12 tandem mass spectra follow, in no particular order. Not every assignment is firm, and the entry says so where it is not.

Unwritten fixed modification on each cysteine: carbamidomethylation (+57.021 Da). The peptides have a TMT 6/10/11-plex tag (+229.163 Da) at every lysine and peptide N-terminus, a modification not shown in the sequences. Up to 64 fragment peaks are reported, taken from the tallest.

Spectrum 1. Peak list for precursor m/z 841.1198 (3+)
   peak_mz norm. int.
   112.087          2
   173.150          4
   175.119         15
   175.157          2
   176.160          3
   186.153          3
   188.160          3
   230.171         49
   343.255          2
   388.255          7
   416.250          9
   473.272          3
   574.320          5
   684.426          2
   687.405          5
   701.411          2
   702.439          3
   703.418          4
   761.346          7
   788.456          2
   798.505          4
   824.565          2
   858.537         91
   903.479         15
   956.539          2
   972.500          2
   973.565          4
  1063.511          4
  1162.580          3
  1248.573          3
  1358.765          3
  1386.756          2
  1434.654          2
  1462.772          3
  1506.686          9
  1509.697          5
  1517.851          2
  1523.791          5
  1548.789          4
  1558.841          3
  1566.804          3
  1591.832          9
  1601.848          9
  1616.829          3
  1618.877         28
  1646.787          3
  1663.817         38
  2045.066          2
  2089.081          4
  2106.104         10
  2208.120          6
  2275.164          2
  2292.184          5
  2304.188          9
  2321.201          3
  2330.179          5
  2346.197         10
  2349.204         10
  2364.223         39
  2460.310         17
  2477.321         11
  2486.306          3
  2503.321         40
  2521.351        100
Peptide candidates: {"WGTLTDCVVMRDPQTKR": 0.99}
PTMs: only the fixed ones
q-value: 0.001
Peak assignments: 175.119: y1 +R, 858.537: y5, 973.565: y6 +D, 1618.877: y11, 2106.104: y16, 416.250: b1 +W, 473.272: b2 +G, 574.320: b3 +T, 687.405: b4 +L, 788.456: b5 +T, 903.479: b6 +D, 1063.511: b7 +C, 1162.580: b8 +V, 1548.789: b11 +VMR, 1663.817: b12 +D, 956.539: y6-NH3, 1601.848: y11-NH3, 2089.081: y16-NH3, 1646.787: b12-NH3, 388.255: a1, 2521.351: precursor, 684.426: internal PQTK, 112.087: Imm-R-NH3, 230.171: cleaved tag

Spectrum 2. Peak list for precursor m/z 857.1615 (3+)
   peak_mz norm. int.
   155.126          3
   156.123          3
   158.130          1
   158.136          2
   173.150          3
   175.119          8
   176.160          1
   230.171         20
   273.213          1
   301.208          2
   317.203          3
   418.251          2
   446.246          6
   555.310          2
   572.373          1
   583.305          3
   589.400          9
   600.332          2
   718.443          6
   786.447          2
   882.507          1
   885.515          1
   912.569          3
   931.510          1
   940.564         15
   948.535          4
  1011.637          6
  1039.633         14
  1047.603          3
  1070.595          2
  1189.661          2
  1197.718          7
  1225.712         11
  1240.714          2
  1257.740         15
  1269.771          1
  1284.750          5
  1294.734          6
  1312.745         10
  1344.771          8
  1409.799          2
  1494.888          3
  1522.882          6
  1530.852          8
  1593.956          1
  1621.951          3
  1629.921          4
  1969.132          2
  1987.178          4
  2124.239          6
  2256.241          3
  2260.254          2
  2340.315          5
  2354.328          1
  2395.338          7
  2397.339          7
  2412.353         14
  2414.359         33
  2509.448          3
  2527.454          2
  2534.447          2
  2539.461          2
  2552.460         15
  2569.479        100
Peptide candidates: {"SEHKVWSPLVTEEGKR": 0.99}
PTMs: only the fixed ones
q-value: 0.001
Peak assignments: 175.119: y1 +R, 589.400: y3 +GK, 718.443: y4 +E, 948.535: y6 +TE, 1047.603: y7 +V, 1257.740: y9 +PL, 1344.771: y10 +S, 1530.852: y11 +W, 1629.921: y12 +V, 1987.178: y13 +K, 2124.239: y14 +H, 317.203: b1 +S, 446.246: b2 +E, 583.305: b3 +H, 940.564: b4 +K, 1039.633: b5 +V, 1225.712: b6 +W, 1312.745: b7 +S, 1409.799: b8 +P, 1522.882: b9 +L, 1621.951: b10 +V, 572.373: y3-NH3, 931.510: y6-NH3, 1240.714: y9-NH3, 1294.734: b7-H2O, 418.251: a2, 555.310: a3, 912.569: a4, 1011.637: a5, 1197.718: a6, 1284.750: a7, 1494.888: a9, 1593.956: a10, 2569.479: precursor, 230.171: cleaved tag

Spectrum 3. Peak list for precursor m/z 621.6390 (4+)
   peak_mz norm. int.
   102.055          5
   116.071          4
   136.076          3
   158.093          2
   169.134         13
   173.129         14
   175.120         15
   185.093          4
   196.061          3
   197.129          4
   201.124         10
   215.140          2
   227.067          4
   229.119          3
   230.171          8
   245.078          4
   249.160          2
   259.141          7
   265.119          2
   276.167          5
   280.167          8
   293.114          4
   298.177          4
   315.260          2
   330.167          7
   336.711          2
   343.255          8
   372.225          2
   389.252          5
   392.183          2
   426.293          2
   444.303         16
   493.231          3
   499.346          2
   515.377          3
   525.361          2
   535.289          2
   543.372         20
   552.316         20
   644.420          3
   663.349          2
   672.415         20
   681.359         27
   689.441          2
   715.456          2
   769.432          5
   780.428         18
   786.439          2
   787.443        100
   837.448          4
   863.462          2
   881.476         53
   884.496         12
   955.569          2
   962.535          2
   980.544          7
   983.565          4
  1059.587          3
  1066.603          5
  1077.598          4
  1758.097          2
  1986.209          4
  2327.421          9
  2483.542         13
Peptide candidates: {"KQLAQIKEMVELPLR": 0.60, "none of these": 0.40}
Peak assignments: 175.120: y1 +R, 1758.097: b9, 1986.209: b11 +VE, 158.093: y1-NH3, 2483.542: precursor, 102.055: Imm-E, 230.171: cleaved tag

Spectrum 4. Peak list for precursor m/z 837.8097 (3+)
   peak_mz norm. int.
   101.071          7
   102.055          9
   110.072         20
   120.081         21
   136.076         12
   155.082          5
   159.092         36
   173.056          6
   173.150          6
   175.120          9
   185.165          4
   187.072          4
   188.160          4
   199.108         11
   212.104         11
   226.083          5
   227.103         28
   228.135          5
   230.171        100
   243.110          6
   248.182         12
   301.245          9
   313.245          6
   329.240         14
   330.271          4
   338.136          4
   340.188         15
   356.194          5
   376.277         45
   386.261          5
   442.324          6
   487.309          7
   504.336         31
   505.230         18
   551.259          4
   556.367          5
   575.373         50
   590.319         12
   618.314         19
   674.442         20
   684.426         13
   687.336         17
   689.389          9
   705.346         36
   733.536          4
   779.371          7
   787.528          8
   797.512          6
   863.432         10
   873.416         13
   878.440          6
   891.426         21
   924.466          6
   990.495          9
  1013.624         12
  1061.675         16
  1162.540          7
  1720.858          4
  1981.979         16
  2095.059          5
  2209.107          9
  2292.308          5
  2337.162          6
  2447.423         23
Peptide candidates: {"VINQILTEMDGM[Oxidation]STKK": 0.50, "VINQILTEM[Oxidation]DGMSTKK": 0.40}
Peak assignments, taking the likeliest candidate: 376.277: y1 +K, 733.536: y2 +K, 329.240: b1 +V, 442.324: b2 +I, 556.367: b3 +N, 684.426: b4 +Q, 797.512: b5 +I, 1061.675: y6-CH4SO, 301.245: a1, 101.071: Imm-Q, 102.055: Imm-E, 230.171: cleaved tag

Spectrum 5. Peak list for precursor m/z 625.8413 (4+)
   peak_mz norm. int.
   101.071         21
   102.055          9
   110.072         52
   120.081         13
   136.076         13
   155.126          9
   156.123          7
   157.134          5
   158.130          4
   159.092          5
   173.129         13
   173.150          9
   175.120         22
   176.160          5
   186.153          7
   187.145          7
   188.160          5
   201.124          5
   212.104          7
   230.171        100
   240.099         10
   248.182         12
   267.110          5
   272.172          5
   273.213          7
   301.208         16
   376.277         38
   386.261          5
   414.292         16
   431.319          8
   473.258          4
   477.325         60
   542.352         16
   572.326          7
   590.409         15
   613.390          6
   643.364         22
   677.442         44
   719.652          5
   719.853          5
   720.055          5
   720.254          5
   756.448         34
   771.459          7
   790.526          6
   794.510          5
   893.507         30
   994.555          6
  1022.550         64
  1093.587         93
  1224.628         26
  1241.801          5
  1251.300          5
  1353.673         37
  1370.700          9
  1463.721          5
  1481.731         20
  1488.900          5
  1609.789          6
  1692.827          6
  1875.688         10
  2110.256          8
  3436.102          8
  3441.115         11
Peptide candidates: {"DQVAIHEAMEQQTISITK": 0.99}
PTMs: only the fixed ones
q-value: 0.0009
Peak assignments: 376.277: y1 +K, 477.325: y2 +T, 590.409: y3 +I, 677.442: y4 +S, 790.526: y5 +I, 473.258: b2 +DQ, 572.326: b3 +V, 643.364: b4 +A, 756.448: b5 +I, 893.507: b6 +H, 1022.550: b7 +E, 1093.587: b8 +A, 1224.628: b9 +M, 1353.673: b10 +E, 1481.731: b11 +Q, 1609.789: b12 +Q, 1463.721: b11-H2O, 1692.827: b13-H2O, 994.555: a7, 173.129: internal IS-CO, 201.124: internal IS, 267.110: internal HE, 101.071: Imm-Q, 102.055: Imm-E, 110.072: Imm-H, 230.171: cleaved tag

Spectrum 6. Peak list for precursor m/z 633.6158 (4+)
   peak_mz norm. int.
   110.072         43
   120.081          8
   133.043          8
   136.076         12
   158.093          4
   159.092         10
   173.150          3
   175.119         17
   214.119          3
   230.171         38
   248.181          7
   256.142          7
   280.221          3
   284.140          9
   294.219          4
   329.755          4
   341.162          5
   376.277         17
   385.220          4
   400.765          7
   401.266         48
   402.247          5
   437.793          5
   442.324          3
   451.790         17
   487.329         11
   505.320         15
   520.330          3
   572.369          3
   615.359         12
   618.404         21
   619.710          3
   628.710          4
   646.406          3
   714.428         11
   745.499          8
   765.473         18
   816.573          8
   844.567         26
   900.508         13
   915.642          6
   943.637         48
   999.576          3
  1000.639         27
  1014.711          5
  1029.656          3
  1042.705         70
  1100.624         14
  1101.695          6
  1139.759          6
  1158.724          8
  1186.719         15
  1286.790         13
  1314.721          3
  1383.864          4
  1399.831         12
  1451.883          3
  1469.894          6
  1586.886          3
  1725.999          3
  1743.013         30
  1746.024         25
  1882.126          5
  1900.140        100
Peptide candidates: {"SKAVVVPWGSCHFLEK": 0.99}
PTMs: only the fixed ones
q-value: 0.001
Peak assignments: 376.277: y1 +K, 505.320: y2 +E, 618.404: y3 +L, 765.473: y4 +F, 745.499: b3 +SKA, 844.567: b4 +V, 943.637: b5 +V, 1042.705: b6 +V, 1139.759: b7 +P, 1469.894: b10 +WGS, 1451.883: b10-H2O, 816.573: a4, 915.642: a5, 1014.711: a6, 341.162: internal PWG, 110.072: Imm-H, 120.081: Imm-F, 133.043: Imm-C(cam), 159.092: Imm-W, 230.171: cleaved tag

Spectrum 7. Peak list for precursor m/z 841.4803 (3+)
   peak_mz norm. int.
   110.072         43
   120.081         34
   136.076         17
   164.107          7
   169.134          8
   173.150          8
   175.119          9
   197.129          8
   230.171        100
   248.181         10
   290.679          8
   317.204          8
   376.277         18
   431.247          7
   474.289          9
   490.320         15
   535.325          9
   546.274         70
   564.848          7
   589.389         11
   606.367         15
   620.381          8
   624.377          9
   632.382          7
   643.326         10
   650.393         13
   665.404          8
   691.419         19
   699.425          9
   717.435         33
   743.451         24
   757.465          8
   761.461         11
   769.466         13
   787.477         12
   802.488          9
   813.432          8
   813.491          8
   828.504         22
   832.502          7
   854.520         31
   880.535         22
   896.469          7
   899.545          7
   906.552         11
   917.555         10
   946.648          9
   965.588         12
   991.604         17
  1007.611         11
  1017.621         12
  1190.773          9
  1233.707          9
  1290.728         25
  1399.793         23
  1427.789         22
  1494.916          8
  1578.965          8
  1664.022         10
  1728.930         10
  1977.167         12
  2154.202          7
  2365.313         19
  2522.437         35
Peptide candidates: {"SNDPVATAFAEMLKVNK": 0.99}
PTMs: only the fixed ones
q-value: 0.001
Peak assignments: 376.277: y1 +K, 490.320: y2 +N, 589.389: y3 +V, 946.648: y4 +K, 1190.773: y6 +ML, 769.466: y9²⁺ +FAE, 1977.167: y14, 317.204: b1 +S, 431.247: b2 +N, 546.274: b3 +D, 643.326: b4 +P, 813.432: b6 +VA, 896.469: b7-H2O, 2522.437: precursor, 120.081: Imm-F, 230.171: cleaved tag

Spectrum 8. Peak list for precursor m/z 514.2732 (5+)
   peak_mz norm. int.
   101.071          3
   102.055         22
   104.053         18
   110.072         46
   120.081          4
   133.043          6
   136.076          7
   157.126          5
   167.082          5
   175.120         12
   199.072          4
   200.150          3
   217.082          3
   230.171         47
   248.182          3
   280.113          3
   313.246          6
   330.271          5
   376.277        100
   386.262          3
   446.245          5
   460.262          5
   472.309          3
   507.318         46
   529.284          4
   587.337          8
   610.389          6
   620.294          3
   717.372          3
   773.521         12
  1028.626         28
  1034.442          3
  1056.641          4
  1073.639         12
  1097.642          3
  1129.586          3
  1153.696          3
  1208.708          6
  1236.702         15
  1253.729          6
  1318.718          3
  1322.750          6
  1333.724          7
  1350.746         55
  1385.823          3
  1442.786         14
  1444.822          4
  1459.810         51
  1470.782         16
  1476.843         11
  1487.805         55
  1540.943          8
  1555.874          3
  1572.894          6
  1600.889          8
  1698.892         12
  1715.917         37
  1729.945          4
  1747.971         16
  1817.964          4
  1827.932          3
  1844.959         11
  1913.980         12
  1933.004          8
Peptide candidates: {"TECAEPPRDEPPADGALKR": 0.90}
PTMs: only the fixed ones
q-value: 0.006
Peak assignments: 175.120: y1 +R, 773.521: y5, 1056.641: y8 +PAD, 1153.696: y9 +P, 1747.971: y14, 460.262: b2 +TE, 620.294: b3 +C, 102.055: Imm-E, 133.043: Imm-C(cam), 230.171: cleaved tag

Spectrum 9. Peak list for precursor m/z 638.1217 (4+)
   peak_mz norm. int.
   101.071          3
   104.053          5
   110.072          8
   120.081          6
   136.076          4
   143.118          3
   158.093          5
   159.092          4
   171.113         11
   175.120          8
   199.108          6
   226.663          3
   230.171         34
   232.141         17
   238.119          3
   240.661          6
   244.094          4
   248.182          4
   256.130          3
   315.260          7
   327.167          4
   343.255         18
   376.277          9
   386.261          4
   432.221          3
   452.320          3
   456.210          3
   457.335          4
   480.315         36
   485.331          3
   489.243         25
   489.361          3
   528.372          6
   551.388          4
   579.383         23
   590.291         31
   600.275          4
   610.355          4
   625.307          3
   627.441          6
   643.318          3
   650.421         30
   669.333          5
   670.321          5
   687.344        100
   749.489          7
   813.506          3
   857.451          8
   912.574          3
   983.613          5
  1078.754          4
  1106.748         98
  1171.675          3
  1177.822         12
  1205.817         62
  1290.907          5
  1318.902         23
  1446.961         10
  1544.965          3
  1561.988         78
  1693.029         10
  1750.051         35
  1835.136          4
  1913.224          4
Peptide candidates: {"LHVAVKVLQDMGLPTGAEGR": 0.99}
PTMs: only the fixed ones
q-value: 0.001
Peak assignments: 175.120: y1 +R, 232.141: y2 +G, 432.221: y4 +AE, 489.243: y5 +G, 590.291: y6 +T, 687.344: y7 +P, 857.451: y9 +GL, 343.255: b1 +L, 480.315: b2 +H, 240.661: b2²⁺, 579.383: b3 +V, 650.421: b4 +A, 749.489: b5 +V, 1106.748: b6 +K, 1205.817: b7 +V, 1318.902: b8 +L, 1446.961: b9 +Q, 1561.988: b10 +D, 1693.029: b11 +M, 1750.051: b12 +G, 158.093: y1-NH3, 669.333: y7-H2O, 670.321: y7-NH3, 1544.965: b10-NH3, 315.260: a1, 452.320: a2, 551.388: a3, 1078.754: a6, 1177.822: a7, 1290.907: a8, 143.118: internal VA-CO, 171.113: internal VA, 199.108: internal PT, 238.119: internal PTG-H2O, 244.094: internal QD, 256.130: internal PTG, 327.167: internal PTGA, 456.210: internal PTGAE, 457.335: internal VK, 528.372: internal AVK, 627.441: internal VAVK, 101.071: Imm-Q, 104.053: Imm-M, 110.072: Imm-H, 230.171: cleaved tag

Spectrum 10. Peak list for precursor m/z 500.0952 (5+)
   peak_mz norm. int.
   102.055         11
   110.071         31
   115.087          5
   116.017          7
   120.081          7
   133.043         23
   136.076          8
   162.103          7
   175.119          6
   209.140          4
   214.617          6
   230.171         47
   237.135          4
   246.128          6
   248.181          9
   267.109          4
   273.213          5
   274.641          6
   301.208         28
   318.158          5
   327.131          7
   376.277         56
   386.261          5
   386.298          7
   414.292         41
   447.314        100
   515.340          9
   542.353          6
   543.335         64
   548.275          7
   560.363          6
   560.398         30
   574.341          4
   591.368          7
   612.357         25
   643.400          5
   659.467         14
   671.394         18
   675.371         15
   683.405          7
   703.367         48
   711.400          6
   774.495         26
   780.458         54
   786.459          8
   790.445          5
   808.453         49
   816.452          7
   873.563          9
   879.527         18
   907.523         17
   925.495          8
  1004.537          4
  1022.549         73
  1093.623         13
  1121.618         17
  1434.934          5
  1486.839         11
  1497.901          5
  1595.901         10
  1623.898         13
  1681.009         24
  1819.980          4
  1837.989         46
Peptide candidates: {"ALECLPSKEHVDVIAK": 0.99}
PTMs: only the fixed ones
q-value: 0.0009
Peak assignments: 376.277: y1 +K, 447.314: y2 +A, 560.398: y3 +I, 659.467: y4 +V, 774.495: y5 +D, 873.563: y6 +V, 1681.009: y11, 301.208: b1 +A, 414.292: b2 +L, 543.335: b3 +E, 703.367: b4 +C, 816.452: b5 +L, 1486.839: b9, 1623.898: b10 +H, 1837.989: b12 +VD, 1819.980: b12-H2O, 273.213: a1, 386.298: a2, 515.340: a3, 675.371: a4, 1595.901: a10, 209.140: internal HV-CO, 237.135: internal HV, 267.109: internal EH, 542.353: internal PSK, 574.341: internal SKE, 671.394: internal PSKE, 711.400: internal SKEH, 808.453: internal PSKEH, 907.523: internal PSKEHV, 102.055: Imm-E, 110.071: Imm-H, 133.043: Imm-C(cam), 230.171: cleaved tag

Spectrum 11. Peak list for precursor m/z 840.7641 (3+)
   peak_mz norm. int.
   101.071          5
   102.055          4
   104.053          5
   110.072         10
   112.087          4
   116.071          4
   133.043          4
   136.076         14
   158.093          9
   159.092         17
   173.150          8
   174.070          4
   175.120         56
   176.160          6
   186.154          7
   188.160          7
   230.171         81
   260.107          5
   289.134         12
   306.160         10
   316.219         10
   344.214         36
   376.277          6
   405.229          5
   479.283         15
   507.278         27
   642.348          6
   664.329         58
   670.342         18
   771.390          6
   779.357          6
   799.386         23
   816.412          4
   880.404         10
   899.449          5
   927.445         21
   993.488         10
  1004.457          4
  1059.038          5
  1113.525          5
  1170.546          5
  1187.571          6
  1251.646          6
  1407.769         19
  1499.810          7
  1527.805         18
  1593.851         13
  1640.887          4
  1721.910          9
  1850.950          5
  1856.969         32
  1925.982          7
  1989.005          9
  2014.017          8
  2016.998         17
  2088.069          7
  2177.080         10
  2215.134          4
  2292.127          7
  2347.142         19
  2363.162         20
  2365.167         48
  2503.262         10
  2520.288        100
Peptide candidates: {"NYYEQWGKLTDCVVMR": 0.99}
PTMs: only the fixed ones
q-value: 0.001
Peak assignments: 175.120: y1 +R, 306.160: y2 +M, 405.229: y3 +V, 664.329: y5 +CV, 779.357: y6 +D, 880.404: y7 +T, 993.488: y8 +L, 1407.769: y10 +GK, 1593.851: y11 +W, 1721.910: y12 +Q, 1850.950: y13 +E, 2014.017: y14 +Y, 2177.080: y15 +Y, 344.214: b1 +N, 507.278: b2 +Y, 670.342: b3 +Y, 799.386: b4 +E, 927.445: b5 +Q, 1113.525: b6 +W, 1170.546: b7 +G, 1527.805: b8 +K, 1640.887: b9 +L, 1856.969: b11 +TD, 2016.998: b12 +C, 2215.134: b14 +VV, 158.093: y1-NH3, 289.134: y2-NH3, 316.219: a1, 479.283: a2, 642.348: a3, 771.390: a4, 899.449: a5, 1499.810: a8, 1989.005: a12, 2520.288: precursor, 260.107: internal CV, 101.071: Imm-Q, 102.055: Imm-E, 104.053: Imm-M, 112.087: Imm-R-NH3, 133.043: Imm-C(cam), 136.076: Imm-Y, 159.092: Imm-W, 230.171: cleaved tag

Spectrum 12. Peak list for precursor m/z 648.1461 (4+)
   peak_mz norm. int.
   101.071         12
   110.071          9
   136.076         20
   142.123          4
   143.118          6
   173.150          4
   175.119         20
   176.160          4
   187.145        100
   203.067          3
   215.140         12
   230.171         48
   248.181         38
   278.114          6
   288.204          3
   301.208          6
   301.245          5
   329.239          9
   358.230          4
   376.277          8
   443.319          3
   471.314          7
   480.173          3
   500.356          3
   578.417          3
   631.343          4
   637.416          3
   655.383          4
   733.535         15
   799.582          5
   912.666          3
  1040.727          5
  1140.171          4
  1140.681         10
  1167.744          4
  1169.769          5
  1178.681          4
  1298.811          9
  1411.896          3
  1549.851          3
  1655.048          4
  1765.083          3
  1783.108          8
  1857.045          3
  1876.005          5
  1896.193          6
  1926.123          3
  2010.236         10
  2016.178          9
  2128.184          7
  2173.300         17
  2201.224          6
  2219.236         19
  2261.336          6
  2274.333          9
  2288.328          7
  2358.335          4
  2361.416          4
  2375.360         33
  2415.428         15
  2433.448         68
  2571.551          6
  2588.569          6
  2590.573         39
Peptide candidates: {"VIKLQEELSENDKK": 0.90}
PTMs: only the fixed ones
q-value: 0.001
Peak assignments: 376.277: y1 +K, 733.535: y2 +K, 1178.681: y6, 1549.851: y9 +EEL, 2261.336: y13, 329.239: b1 +V, 799.582: b3 +IK, 912.666: b4 +L, 1040.727: b5 +Q, 1169.769: b6 +E, 1298.811: b7 +E, 1411.896: b8 +L, 1857.045: b12, 301.245: a1, 101.071: Imm-Q, 230.171: cleaved tag

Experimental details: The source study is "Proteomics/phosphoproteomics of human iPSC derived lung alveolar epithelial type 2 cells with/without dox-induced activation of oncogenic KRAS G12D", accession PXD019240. The sample under study is from Homo sapiens. Proteins were cut into peptides with trypsin. Data acquired on Q Exactive HF-X. Note that fragments of known charge are reported as if singly charged.